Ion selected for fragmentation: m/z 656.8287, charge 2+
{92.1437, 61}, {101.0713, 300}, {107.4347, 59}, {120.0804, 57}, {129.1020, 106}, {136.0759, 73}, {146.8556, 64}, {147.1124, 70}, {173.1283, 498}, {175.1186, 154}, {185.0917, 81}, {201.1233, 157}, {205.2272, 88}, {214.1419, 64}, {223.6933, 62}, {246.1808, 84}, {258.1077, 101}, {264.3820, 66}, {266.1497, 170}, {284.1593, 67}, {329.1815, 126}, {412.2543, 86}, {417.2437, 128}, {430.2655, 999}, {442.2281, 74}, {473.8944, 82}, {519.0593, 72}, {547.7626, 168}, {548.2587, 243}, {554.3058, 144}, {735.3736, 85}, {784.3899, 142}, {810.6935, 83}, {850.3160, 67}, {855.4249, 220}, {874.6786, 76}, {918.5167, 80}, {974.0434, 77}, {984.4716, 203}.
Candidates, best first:
1) SLQEAETHLER, 99%
Chemical formula: C54H89N17O21
Error: +0.7 ppm
Intensity explained: 46%
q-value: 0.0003
Protein: SIS domain-containing protein (gckr, A0A671YWS5)
Species: Sparus aurata
Neutral mass: 1311.643 Da
Residues the ladder does not order: S1-L2, E6-T7, L9-E10
Explained peaks: 175.12: y1+ | 417.24: y3+ | 554.31: y4+ | 784.39: y6+ | 855.42: y7+ | 984.47: y8+ | 201.12: b2+ | 329.18: b3+ | 547.76: y9-H2O++ | 548.26: y9-NH3++ | 173.13: a2+ | 442.23: internal-LQEA | 101.07: imm. Q

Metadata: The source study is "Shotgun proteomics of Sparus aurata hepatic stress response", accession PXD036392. Organism of origin: Sparus aurata. Digestion: trypsin. The instrument in this experiment was Q Exactive.